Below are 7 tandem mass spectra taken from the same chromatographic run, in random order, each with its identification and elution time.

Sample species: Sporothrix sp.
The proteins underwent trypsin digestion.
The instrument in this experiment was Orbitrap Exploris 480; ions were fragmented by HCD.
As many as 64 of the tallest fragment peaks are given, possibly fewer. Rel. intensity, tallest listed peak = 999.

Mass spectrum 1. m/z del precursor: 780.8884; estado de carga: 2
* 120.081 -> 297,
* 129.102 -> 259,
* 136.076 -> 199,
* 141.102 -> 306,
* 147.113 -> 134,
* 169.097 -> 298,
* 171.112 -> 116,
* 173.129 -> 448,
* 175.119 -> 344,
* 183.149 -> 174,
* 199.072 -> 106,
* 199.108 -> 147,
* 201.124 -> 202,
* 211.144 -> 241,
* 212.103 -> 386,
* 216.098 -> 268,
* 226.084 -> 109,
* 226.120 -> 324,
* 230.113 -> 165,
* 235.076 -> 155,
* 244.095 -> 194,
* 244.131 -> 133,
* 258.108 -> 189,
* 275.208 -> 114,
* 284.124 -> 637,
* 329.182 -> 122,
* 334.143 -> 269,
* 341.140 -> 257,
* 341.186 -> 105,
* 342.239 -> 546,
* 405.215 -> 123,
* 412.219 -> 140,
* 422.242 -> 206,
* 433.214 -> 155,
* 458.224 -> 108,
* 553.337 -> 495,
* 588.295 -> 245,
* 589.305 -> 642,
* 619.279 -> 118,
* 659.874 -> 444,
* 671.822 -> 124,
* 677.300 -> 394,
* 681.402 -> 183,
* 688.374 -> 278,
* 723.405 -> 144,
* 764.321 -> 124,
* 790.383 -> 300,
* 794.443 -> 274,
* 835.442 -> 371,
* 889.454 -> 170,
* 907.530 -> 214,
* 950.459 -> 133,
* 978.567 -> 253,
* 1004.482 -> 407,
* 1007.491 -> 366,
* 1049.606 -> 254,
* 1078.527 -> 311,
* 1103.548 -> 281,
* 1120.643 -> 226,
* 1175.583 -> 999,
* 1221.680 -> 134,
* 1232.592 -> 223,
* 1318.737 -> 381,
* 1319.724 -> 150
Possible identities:
* TVQEVDVLGSGWDR - 0.99
Labelled peaks: 173.129 [a(2)] | 1004.482 [y(9)] | 677.300 [y(6)] | 175.119 [y(1)] | 790.383 [y(7)] | 1103.548 [y(10)] | 1232.592 [y(11)] | 201.124 [b(2)] | 889.454 [y(8)] | 671.822 [y(12)-H2O 2+] | 329.182 [b(3)] | 458.224 [b(4)]
Retention time: 73.1 min

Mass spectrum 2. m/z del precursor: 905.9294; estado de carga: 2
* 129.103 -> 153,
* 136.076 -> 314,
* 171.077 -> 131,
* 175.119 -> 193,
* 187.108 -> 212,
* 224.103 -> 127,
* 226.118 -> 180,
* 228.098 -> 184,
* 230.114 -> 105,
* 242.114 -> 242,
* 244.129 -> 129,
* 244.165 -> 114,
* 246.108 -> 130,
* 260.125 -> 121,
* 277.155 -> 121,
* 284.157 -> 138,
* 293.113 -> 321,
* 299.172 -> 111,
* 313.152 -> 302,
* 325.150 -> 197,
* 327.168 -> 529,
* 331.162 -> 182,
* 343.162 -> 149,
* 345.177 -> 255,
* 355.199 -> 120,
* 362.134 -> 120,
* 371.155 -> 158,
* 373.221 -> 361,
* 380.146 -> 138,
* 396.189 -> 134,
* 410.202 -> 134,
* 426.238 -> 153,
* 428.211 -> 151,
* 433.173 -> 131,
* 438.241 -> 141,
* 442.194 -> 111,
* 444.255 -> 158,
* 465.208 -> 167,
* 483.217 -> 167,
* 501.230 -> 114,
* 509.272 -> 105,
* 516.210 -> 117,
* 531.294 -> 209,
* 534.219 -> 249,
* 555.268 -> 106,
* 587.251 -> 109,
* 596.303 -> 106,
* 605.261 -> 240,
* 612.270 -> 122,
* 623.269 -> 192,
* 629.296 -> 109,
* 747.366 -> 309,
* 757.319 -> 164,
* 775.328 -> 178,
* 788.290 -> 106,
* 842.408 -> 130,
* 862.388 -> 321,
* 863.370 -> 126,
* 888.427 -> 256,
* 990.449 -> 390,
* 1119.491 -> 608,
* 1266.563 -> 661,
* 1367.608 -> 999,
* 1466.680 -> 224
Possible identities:
* VSGTVTFEQDSESAPTR - 0.99
Labelled peaks: 1367.608 [b(13)] | 1266.563 [y(11)] | 1119.491 [y(10)] | 327.168 [b(4)-H2O] | 990.449 [y(9)] | 373.221 [y(3)] | 862.388 [y(8)] | 747.366 [y(7)] | 345.177 [b(4)] | 1466.680 [y(13)] | 187.108 [b(2)] | 531.294 [y(5)] | 175.119 [y(1)] | 228.098 [int SGT-H2O] | 226.118 [b(3)-H2O] | 444.255 [y(4)] | 426.238 [b(5)-H2O] | 246.108 [int SGT] | 244.129 [b(3)]
Retention time: 43.9 min

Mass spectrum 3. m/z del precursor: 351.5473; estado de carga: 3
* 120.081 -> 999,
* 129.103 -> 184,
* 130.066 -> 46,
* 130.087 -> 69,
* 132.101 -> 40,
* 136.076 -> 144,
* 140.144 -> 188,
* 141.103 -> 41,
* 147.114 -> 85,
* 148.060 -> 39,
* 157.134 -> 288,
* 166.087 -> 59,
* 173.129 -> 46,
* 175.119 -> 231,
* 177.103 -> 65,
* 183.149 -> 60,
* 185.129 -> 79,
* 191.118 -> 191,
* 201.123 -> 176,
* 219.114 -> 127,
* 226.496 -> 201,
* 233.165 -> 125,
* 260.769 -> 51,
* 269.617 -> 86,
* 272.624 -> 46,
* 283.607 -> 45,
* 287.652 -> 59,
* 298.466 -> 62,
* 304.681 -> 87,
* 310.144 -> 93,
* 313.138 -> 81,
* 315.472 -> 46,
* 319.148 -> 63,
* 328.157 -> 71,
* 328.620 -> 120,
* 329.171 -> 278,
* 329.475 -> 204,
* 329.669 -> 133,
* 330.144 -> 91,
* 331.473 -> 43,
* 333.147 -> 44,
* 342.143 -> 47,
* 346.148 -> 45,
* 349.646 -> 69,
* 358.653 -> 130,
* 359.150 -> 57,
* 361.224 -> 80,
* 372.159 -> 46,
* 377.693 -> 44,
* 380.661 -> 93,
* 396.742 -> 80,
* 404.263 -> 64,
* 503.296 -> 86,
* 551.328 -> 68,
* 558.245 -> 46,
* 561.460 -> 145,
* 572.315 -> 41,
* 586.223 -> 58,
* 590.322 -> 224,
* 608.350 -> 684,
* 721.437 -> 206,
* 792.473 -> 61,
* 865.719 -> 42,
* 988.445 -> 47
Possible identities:
* LFAIGFTKR - 0.99
Labelled peaks: 120.081 [F immonium] | 608.350 [y(5)] | 175.119 [y(1)] | 721.437 [y(6)] | 233.165 [a(2)] | 304.681 [y(5) 2+] | 396.742 [y(7) 2+] | 361.224 [y(6) 2+] | 551.328 [y(4)] | 404.263 [y(3)] | 792.473 [y(7)]
Retention time: 60.9 min

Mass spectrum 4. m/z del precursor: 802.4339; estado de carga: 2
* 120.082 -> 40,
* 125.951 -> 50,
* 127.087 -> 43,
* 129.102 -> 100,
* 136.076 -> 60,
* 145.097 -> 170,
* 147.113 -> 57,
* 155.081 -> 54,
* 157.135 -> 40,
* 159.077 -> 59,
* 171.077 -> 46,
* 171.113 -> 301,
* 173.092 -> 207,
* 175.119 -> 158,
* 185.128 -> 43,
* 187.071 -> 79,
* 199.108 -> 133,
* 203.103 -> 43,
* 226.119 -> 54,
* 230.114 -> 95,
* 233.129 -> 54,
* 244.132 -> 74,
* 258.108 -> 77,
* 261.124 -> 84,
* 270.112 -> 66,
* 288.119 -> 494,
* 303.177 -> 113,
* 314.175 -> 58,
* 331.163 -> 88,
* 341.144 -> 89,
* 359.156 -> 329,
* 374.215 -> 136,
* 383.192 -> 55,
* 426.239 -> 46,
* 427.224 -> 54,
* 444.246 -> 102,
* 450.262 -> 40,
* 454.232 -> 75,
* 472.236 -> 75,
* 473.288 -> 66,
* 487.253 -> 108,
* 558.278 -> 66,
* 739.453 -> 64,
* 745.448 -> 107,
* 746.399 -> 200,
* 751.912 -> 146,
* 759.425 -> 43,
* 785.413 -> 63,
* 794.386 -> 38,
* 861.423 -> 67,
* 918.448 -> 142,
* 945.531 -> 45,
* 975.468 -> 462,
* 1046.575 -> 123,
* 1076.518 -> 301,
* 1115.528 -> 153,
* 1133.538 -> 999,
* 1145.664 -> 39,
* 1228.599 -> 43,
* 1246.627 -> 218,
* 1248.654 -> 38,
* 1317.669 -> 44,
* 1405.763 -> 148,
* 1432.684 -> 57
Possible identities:
* TPPYVTAEPVVTTTK - 0.99
Labelled peaks: 171.113 [a(2)] | 1405.763 [y(13)] | 751.912 [y(14) 2+] | 199.108 [b(2)] | 1046.575 [y(10)] | 745.448 [y(7)] | 129.102 [y(1)-H2O] | 136.076 [Y immonium] | 147.113 [y(1)] | 945.531 [y(9)] | 450.262 [y(4)]
Retention time: 52.1 min

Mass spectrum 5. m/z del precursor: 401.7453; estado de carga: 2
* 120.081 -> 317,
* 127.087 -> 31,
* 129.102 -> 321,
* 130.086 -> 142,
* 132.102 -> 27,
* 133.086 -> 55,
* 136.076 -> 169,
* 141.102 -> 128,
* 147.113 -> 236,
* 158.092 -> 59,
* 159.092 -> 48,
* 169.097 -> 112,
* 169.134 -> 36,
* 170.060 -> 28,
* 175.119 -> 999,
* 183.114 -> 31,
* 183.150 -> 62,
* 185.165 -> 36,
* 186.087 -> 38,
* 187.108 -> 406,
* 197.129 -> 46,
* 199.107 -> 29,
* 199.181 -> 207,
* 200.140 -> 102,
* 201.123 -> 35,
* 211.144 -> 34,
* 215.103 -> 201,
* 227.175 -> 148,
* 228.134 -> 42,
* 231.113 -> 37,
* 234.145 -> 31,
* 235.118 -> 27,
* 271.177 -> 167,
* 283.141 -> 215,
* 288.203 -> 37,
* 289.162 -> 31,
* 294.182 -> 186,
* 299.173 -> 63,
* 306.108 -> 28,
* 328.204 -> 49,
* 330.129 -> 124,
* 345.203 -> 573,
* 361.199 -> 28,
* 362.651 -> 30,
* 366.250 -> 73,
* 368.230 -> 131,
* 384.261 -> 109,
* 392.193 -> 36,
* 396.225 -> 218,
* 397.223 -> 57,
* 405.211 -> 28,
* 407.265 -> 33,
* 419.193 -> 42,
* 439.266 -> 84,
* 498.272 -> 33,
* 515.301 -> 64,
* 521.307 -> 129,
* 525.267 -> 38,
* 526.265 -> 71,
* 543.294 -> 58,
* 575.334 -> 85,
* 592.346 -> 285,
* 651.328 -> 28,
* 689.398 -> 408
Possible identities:
* IPANLFK - 0.99
Labelled peaks: 345.203 [y(6) 2+] | 689.398 [y(6)] | 129.102 [y(1)-H2O] | 120.081 [F immonium] | 592.346 [y(5)] | 147.113 [y(1)] | 396.225 [b(4)] | 283.141 [int PAN] | 294.182 [y(2)] | 130.086 [y(1)-NH3] | 368.230 [a(4)] | 521.307 [y(4)] | 299.173 [int ANL] | 183.150 [a(2)] | 543.294 [int PANLF] | 211.144 [b(2)] | 407.265 [y(3)]
Retention time: 51.8 min

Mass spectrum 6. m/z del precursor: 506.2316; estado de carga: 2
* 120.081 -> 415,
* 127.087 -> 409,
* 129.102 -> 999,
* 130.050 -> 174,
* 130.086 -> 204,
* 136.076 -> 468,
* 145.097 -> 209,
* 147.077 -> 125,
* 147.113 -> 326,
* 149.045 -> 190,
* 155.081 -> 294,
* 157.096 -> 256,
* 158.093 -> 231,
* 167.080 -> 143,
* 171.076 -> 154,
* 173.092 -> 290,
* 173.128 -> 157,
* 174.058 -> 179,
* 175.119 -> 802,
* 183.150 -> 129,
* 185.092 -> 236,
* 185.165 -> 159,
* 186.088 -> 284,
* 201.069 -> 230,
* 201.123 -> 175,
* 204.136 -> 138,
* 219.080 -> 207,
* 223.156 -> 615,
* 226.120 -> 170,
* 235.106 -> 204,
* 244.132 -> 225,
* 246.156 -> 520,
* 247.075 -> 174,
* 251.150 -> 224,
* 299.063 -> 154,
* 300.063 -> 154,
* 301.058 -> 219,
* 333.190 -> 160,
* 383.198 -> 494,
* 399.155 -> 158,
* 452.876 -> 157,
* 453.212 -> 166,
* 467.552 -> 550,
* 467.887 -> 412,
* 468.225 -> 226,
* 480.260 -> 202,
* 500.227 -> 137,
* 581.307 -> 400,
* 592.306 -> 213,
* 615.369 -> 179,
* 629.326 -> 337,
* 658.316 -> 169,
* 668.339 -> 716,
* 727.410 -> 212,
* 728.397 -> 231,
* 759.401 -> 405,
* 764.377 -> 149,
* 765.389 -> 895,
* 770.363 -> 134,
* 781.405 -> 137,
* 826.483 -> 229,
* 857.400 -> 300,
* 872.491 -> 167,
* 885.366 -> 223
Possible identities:
* MDPSTFGTR - 0.99
Labelled peaks: 765.389 [y(7)] | 175.119 [y(1)] | 668.339 [y(6)] | 383.198 [y(7) 2+] | 120.081 [F immonium] | 581.307 [y(5)] | 158.093 [y(1)-NH3] | 219.080 [a(2)] | 480.260 [y(4)] | 247.075 [b(2)] | 333.190 [y(3)]
Retention time: 36.0 min

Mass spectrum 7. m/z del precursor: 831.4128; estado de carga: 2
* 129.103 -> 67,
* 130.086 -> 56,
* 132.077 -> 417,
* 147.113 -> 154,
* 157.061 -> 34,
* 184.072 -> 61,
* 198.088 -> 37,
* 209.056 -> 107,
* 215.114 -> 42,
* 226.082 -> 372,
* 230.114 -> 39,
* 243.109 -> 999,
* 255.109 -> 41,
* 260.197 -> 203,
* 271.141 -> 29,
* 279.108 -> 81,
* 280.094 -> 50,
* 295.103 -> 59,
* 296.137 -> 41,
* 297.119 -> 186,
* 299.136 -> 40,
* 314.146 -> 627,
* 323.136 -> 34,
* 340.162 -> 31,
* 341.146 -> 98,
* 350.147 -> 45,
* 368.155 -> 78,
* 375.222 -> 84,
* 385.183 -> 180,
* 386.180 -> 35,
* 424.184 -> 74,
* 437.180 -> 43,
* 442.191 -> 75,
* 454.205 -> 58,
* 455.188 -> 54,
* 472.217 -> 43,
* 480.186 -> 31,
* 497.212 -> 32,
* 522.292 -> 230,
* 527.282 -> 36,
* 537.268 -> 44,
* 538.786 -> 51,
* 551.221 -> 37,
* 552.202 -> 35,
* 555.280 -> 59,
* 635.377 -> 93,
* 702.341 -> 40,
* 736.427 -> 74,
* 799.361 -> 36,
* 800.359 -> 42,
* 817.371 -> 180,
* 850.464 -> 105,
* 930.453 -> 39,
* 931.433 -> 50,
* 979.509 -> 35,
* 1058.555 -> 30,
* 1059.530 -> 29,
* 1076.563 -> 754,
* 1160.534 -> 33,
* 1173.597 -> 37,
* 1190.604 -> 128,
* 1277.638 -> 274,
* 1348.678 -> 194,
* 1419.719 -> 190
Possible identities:
* NQAASNPENTIFDIK - 0.99
Labelled peaks: 243.109 [b(2)] | 1076.563 [y(9)] | 314.146 [b(3)] | 226.082 [b(2)-NH3] | 1277.638 [y(11)] | 522.292 [y(4)] | 260.197 [y(2)] | 1348.678 [y(12)] | 1419.719 [y(13)] | 297.119 [b(3)-NH3] | 385.183 [b(4)] | 147.113 [y(1)] | 1190.604 [y(10)] | 850.464 [y(7)] | 341.146 [int NPE] | 635.377 [y(5)] | 375.222 [y(3)] | 368.155 [b(4)-NH3] | 442.191 [int PENT] | 736.427 [y(6)] | 129.103 [y(1)-H2O] | 555.280 [int PENTI] | 454.205 [b(5)-H2O] | 130.086 [y(1)-NH3] | 455.188 [b(5)-NH3] | 538.786 [y(9) 2+] | 472.217 [b(5)] | 215.114 [a(2)] | 296.137 [b(3)-H2O] | 702.341 [int PENTIF] | 299.136 [int SNP] | 230.114 [int AAS] | 979.509 [y(8)] | 323.136 [int NPE-H2O] | 1058.555 [y(9)-H2O] | 1059.530 [y(9)-NH3] | 271.141 [int QAA]
Retention time: 70.5 min